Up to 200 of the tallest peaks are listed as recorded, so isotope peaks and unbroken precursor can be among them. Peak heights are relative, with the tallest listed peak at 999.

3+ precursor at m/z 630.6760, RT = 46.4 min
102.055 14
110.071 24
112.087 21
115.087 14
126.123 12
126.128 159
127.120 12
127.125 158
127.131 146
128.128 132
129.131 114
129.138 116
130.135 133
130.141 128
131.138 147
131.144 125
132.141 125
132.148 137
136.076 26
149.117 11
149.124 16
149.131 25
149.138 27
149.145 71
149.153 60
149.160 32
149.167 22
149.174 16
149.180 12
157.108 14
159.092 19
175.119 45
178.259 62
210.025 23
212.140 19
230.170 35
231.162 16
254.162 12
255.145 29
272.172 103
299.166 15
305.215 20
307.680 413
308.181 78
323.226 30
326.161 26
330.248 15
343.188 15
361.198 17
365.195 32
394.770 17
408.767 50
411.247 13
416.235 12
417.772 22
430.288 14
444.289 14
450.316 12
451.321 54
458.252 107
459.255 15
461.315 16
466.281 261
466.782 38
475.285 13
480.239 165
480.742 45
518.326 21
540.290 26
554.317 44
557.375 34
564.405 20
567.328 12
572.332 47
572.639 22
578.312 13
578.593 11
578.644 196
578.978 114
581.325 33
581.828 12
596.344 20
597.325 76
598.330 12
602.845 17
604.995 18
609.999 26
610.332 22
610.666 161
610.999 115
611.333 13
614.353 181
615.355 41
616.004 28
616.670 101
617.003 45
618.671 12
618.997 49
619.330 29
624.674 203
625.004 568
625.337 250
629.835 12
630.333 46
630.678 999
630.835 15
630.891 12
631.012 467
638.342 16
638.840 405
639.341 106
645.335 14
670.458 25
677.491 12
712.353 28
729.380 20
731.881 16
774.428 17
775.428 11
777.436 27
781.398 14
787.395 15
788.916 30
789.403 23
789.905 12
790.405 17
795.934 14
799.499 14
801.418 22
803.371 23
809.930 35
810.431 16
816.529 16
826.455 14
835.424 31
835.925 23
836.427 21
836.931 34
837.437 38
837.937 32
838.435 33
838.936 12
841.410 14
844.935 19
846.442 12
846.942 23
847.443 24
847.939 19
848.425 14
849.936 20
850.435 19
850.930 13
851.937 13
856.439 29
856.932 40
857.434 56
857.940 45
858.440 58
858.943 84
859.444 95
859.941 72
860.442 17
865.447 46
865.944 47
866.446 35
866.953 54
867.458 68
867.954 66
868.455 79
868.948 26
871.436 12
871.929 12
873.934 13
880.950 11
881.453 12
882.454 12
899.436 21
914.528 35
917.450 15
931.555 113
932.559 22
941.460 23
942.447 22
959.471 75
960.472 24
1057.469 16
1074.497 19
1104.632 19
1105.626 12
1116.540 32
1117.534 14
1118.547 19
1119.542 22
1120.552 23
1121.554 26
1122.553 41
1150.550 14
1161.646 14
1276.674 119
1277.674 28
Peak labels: y_1 = 175.119; y_2 = 272.172; y_4 = 614.353; y_4^2 = 307.680; y_5 = 729.380; y_5^2 = 365.195; y_7 = 959.471; y_7^2 = 480.239; y_8 = 1074.497; b_1 = 461.315; b_1^2 = 231.162; b_4 = 816.529; b_4^2 = 408.767; b_5 = 931.555; b_5^2 = 466.281; b_7 = 1161.646; b_7^2 = 581.325; b_8 = 1276.674; b_8^2 = 638.840; b_9^2 = 731.881; b_10^2 = 809.930; y_1-H2O = 157.108; y_2-H2O = 254.162; y_2-NH3 = 255.145; y_3-NH3 = 411.247; y_4-H2O = 596.344; y_4-NH3 = 597.325; y_4-NH3^2 = 299.166; y_5-NH3 = 712.353; y_7-H2O = 941.460; y_7-NH3 = 942.447; y_8-NH3 = 1057.469; b_2-NH3 = 557.375; b_3-NH3 = 670.458; b_4-NH3 = 799.499; b_5-NH3 = 914.528; b_10-NH3^2 = 801.418; b_11-NH3^2 = 849.936; precursor-H2O^3 = 624.674; precursor-NH3^3 = 625.004; precursor^3 = 630.678; int. WR = 343.188; E immonium = 102.055; R-NH3 immonium = 112.087; W immonium = 159.092; tag ion = 305.215; reporter ion = 126.123; reporter ion = 126.128; reporter ion = 127.120; reporter ion = 127.125; reporter ion = 127.131; reporter ion = 128.128; reporter ion = 129.131; reporter ion = 129.138; reporter ion = 130.135; reporter ion = 130.141; reporter ion = 131.138; reporter ion = 131.144; reporter ion = 132.141; reporter ion = 132.148; y_4^2 iso1 = 308.181; b_5^2 iso1 = 466.782; y_7^2 iso1 = 480.742; b_7^2 iso1 = 581.828; y_4-NH3 iso1 = 598.330; y_4 iso1 = 615.355; precursor-NH3^3 iso1 = 625.337; precursor^3 iso1 = 631.012; b_8^2 iso1 = 639.341; b_10^2 iso1 = 810.431; b_11-NH3^2 iso1 = 850.435; b_11-NH3^2 iso2 = 850.930; b_5 iso1 = 932.559; y_7 iso1 = 960.472; b_8 iso1 = 1277.674
Likeliest peptide: [TMTpro]-RLIEDTEDWRPR
Certainty: very strong, 99%
Mods: a TMTpro tag on the N-terminus
Elemental formula: C76[13C]7H133N23[15N]2O25
Theoretical neutral mass: 1889.0080 Da
Mass error: -1.0 ppm
Matched intensity: 65%
Bond coverage: 8 of 11
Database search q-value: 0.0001
Protein match: PDZ and LIM domain protein 5 (Pdlim5, Q8CI51)
Position in protein: 263-274
Neutral mass: 1889.006 Da

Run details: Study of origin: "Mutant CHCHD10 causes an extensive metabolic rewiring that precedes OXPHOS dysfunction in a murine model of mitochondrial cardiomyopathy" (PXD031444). Organism: Mus musculus. Sample conditions: material: heart. Digestion: trypsin. Fragmentation: HCD; instrument: Orbitrap Fusion Lumos.